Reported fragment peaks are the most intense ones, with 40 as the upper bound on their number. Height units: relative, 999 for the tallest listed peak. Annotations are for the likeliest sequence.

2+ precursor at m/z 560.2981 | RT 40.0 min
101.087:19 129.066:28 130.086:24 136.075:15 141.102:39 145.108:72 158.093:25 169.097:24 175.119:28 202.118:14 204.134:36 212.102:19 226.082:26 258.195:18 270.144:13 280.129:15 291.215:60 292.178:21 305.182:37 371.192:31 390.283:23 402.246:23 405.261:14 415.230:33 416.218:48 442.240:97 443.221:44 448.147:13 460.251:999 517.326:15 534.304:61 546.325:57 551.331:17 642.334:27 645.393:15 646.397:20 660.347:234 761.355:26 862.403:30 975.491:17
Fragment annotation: 175.119 is y1, 460.251 is y4, 761.355 is y6, 862.403 is y7, 258.195 is b1, 660.347 is b4, 158.093 is y1-NH3, 442.240 is y4-H2O, 443.221 is y4-NH3, 642.334 is b4-H2O, 517.326 is a3, 145.108 is whole tag
Assignment: [iTRAQ4plex]-LTWDPTSR
Conf.: 99%
Modifications: an iTRAQ 4-plex tag on the N-terminus | Calculated monoisotopic mass: 1118.5842 Da | Precursor error: -2.3 ppm | Backbone bonds with an ion: 4 of 7 | Protein: Collagen alpha-1(XIV) chain (COL14A1, Q05707) | Precursor neutral mass: 1118.582 Da | Order taken from the database: W3-D4, P5-S7

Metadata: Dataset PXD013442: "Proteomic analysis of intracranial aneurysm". Sampled organism(s): Homo sapiens. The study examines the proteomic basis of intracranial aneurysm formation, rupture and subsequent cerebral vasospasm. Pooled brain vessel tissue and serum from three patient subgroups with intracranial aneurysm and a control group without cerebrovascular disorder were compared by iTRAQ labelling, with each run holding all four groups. Experimental condition: material: brain vessel tissue; groups in itraq mix: control and three intracranial aneurysm subgroups (pooled). Digest: trypsin. Precursors were fragmented using HCD; instrument: LTQ Orbitrap.